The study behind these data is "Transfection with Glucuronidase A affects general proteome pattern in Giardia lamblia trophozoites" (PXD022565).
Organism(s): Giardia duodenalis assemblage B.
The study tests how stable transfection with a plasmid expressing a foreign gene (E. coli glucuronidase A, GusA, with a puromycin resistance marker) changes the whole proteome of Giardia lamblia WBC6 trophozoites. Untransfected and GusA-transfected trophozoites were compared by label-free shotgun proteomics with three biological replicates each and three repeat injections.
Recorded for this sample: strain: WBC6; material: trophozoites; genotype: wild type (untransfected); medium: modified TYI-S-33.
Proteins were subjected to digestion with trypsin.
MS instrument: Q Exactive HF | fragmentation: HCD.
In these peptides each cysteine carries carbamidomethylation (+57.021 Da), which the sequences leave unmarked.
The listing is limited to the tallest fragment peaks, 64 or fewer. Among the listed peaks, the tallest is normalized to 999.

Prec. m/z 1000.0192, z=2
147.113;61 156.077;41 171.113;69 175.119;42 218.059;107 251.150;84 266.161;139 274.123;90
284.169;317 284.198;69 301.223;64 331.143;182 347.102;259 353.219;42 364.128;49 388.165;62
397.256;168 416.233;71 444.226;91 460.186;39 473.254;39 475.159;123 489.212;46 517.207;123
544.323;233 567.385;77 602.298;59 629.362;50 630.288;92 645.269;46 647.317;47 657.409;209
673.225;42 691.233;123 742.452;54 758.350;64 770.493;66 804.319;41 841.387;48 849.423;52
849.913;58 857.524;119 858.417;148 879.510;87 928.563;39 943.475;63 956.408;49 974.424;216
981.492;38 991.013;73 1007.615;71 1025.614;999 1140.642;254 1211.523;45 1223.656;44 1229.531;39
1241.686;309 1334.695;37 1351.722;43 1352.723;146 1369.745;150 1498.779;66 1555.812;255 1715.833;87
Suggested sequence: IGICGEQTDPASILFLHK, confident, 99%
Formula: C89H143N23O27S
Theoretical neutral mass: 1998.0244 Da
Precursor mass error: -0.3 ppm
Explained intensity: 82%
Bonds covered: 17 of 17
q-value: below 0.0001
Organism: Giardia duodenalis
Order not fixed by the main ion series: none
Peak assignments: [(147.11, "y1"), (284.17, "y2"), (397.26, "y3"), (544.32, "y4"), (657.41, "y5"), (770.49, "y6"), (857.52, "y7"), (928.56, "y8"), (1025.61, "y9"), (1140.64, "y10"), (1241.69, "y11"), (1369.75, "y12"), (1498.78, "y13"), (1555.81, "y14"), (858.42, "y15(2+)"), (943.48, "y17(2+)"), (171.11, "b2"), (284.20, "b3"), (444.23, "b4"), (630.29, "b6"), (758.35, "b7"), (974.42, "b9"), (266.16, "y2-18"), (1351.72, "y12-18"), (1352.72, "y12-17"), (849.42, "y15-18(2+)"), (849.91, "y15-17(2+)"), (841.39, "b8-18"), (956.41, "b9-18"), (1211.52, "b12-18"), (416.23, "a4"), (602.30, "a6"), (991.01, "precursor-18(2+)"), (218.06, "internal CG"), (251.15, "internal LH"), (274.12, "internal IC"), (331.14, "internal GIC"), (347.10, "internal CGE"), (388.17, "internal GICG"), (460.19, "internal ICGE"), (475.16, "internal CGEQ"), (629.36, "internal PASILF")]